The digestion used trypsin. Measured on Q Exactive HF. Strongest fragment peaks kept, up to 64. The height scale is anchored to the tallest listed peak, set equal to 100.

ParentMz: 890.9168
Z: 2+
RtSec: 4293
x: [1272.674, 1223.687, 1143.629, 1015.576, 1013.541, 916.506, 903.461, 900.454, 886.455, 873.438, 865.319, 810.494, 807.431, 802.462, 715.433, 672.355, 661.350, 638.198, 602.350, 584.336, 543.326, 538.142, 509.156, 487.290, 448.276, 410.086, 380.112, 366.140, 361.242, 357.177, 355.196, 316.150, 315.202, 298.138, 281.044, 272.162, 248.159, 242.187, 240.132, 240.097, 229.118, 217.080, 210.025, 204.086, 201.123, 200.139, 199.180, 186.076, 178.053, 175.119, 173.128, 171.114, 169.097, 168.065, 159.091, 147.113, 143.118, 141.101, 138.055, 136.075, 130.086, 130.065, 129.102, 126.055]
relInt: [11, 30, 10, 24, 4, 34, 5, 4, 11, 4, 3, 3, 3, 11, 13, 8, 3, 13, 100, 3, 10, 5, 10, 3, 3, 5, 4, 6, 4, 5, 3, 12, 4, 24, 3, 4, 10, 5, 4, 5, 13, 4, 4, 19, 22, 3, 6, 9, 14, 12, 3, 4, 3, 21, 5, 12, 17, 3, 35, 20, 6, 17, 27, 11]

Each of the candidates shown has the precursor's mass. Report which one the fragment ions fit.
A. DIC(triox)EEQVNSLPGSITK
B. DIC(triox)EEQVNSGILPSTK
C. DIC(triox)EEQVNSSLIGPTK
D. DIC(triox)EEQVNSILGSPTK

Answer: A
The number of matched b and y ions is 16 for A, 13 for B, 13 for C and 14 for D.

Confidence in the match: 90%
Interpreted peaks:
y1 +K: 147.113
y2 +T: 248.159
y3 +I: 361.242
y4 +S: 448.276
y6 +PG: 602.350
y7 +L: 715.433
y8 +S: 802.462
y9 +N: 916.506
y10 +V: 1015.576
y11 +Q: 1143.629
y12 +E: 1272.674
b2 +DI: 229.118
b3 +C(triox): 380.112
b4 +E: 509.156
b5 +E: 638.198
b7 +QV: 865.319
y1-H2O: 129.102
y1-NH3: 130.086
y5-H2O: 487.290
y6-H2O: 584.336
a2: 201.123
C(triox)E internal: 281.044
SLPG internal: 355.196
EQV internal: 357.177
C(triox)EE internal: 410.086
C(triox)EEQ internal: 538.142